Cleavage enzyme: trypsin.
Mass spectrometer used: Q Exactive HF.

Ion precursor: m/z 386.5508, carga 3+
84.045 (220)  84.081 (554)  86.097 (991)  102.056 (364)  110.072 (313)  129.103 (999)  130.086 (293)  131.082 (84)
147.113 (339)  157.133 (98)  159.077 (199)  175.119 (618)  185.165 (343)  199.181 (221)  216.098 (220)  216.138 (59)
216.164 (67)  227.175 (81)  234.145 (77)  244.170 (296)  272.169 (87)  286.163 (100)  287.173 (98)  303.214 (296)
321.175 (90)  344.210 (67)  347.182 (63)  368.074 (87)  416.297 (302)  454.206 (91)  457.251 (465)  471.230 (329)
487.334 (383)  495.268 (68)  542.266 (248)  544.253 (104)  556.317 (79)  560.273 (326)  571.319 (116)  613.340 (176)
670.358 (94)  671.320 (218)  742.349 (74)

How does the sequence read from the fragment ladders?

The precursor ion (m/z 386.5508, charge 3+) has a neutral mass of 1156.631 Da.

y ions, from the C-terminus, starting at water plus a proton (19.018):
y1 175.119: +156.101 = R
y2 303.214: +128.095 = K
y3 416.297: +113.083 = L/I
y4 487.334: +71.037 = A
Mass difference, last y ion to MH+: 670.30 = an unresolved gap

Reading the b ions from the N-terminus, with a proton (1.007) as the start:
b? 471.230: +470.223 = an unresolved gap
b? 542.266: +71.036 = A
b? 742.349: +200.083 = tentatively A + E, order unknown
MH+ - H2O - last b ion: 397.28 = an unresolved gap

b 542.266 plus y 487.334 differs from the neutral mass plus two protons by 129.05 = E

That gives [470.223 Da]AEALKR; these steps do not settle the rest. Mass does not tell L from I, so L stands for either.

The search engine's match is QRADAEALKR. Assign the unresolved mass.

470.223 Da is QRAD, whose residues add up to 470.224.
Whole peptide: calculated 1156.631 Da, measured 1156.631.

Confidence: high
Labelled peaks: Imm-L/I (86.097) | y1 (175.119) | Imm-K-NH3 (84.081) | y4 (487.334) | Imm-E (102.056) | b4 (471.230) | y3 (416.297) | y2 (303.214) | y4 2+ (244.170) | b5 (542.266) | Imm-E-H2O (84.045) | b4-NH3 (454.206) | b7 (742.349) | y6 2+ (344.210)